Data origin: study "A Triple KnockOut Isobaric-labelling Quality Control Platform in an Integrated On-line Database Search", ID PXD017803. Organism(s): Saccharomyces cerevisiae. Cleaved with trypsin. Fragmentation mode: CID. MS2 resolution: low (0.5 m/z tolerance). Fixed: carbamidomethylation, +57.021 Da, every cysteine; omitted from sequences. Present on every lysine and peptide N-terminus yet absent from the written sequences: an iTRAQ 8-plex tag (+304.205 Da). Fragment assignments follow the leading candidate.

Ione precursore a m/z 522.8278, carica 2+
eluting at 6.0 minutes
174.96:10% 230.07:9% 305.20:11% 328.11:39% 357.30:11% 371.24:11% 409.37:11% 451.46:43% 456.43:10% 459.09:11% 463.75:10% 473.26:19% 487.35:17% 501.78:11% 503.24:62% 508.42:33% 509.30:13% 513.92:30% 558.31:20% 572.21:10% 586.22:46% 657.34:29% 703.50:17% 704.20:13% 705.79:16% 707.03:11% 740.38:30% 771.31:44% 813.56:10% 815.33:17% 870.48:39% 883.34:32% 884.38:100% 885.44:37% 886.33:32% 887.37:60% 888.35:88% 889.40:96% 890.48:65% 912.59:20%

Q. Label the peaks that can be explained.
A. y1 +R = 174.96, y4 +ANV = 459.09, y4++ = 230.07, y5 +I = 572.21, b2 +PA = 473.26, b3 +I = 586.22, b4 +A = 657.34, b5 +N = 771.31, b6 +V = 870.48, a3 = 558.31, parent-H2O++ = 513.92

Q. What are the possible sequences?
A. {"PAIANVR": 0.98}